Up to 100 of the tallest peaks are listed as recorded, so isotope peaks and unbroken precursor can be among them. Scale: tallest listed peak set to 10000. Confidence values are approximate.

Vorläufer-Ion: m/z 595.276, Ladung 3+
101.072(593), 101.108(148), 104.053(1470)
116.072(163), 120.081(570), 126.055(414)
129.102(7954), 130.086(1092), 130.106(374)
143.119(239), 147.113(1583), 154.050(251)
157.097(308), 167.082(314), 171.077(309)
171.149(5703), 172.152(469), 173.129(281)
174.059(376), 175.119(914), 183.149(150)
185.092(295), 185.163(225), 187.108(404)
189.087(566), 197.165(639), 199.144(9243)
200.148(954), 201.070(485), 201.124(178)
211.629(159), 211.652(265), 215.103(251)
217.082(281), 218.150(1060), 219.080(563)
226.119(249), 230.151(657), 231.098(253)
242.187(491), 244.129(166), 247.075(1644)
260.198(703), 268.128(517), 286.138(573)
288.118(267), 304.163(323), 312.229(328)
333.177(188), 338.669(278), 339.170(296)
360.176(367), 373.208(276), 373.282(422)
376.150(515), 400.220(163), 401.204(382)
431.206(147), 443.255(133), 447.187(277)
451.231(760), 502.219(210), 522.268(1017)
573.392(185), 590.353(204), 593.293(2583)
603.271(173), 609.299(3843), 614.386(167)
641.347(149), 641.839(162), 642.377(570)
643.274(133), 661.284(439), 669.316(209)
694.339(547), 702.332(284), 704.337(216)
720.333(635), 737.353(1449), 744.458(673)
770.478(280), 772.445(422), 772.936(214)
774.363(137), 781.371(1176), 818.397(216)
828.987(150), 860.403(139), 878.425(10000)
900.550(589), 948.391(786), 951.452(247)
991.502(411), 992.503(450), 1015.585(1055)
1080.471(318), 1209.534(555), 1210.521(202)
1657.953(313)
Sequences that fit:
  MDVTKEEDVQSAFER, probability 0.99
Formula: C74H118N20O29S; Bond coverage: 12 of 14; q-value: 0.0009; Protein match: Uncharacterized oxidoreductase YuxG (yuxG, P40747); Residues: 485-499; Neutral mass: 1782.806 Da
Peak annotations:
  101.072 imm. Q
  101.108 imm. K
  104.053 imm. M
  120.081 imm. F
  175.119 y1
  219.080 a2
  226.119 y3++
  247.075 b2
  304.163 y2
  360.176 y6-H2O++
  447.187 b4
  451.231 y3
  522.268 y4
  609.299 y5
  669.316 y11++
  704.337 b6
  720.333 y6-NH3
  737.353 y6
  948.391 b8
  951.452 y8
  1209.534 y10

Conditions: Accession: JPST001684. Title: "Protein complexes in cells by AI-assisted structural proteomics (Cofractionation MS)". organism=Bacillus subtilis subsp. subtilis str. 168. The sample: strain: 168. Proteolytic enzyme: trypsin. The measurements were made on Q Exactive.